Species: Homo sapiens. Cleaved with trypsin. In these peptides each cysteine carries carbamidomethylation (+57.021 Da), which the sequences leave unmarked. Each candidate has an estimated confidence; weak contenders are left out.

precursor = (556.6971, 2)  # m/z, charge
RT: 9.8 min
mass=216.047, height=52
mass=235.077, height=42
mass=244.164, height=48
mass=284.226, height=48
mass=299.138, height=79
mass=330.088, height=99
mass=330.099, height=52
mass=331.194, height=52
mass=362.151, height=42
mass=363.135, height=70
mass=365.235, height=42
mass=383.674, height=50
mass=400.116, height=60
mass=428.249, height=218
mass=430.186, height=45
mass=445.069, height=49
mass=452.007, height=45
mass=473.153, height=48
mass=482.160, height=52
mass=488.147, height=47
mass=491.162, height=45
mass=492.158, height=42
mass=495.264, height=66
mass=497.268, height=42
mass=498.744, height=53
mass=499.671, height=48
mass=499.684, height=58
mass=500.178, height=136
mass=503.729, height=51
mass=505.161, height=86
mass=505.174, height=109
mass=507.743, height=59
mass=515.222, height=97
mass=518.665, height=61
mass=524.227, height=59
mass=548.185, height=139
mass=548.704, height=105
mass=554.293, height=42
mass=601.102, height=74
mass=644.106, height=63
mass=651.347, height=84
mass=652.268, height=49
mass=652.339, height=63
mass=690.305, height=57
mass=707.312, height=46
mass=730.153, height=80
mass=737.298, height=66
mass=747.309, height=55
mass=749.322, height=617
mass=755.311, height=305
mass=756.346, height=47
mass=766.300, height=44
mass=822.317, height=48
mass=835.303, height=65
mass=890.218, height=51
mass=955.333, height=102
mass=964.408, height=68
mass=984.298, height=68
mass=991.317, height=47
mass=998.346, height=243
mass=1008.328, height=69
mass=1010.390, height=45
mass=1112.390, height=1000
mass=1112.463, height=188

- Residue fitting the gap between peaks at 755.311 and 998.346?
  A residue mass of 243.030, that of tyrosine (Y) with phosphorylation, matches the observed gap of 243.035.

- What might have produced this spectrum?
  NY[Phospho]Y[Phospho]EVHK
How sure: near certain

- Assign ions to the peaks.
  330.088 a2, 491.162 y6-NH3++, 495.264 y4-NH3, 499.671 y6++, 548.185 parent-NH3++, 601.102 b3, 730.153 b4, 737.298 y5-H2O, 755.311 y5, 998.346 y6, 1112.390 parent

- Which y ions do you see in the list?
  y5 and y6.

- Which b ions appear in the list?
  b3 and b4.

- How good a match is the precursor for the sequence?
  Calculated m/z: 556.6961; error: +1.8 ppm.

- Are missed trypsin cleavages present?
  No missed cleavages.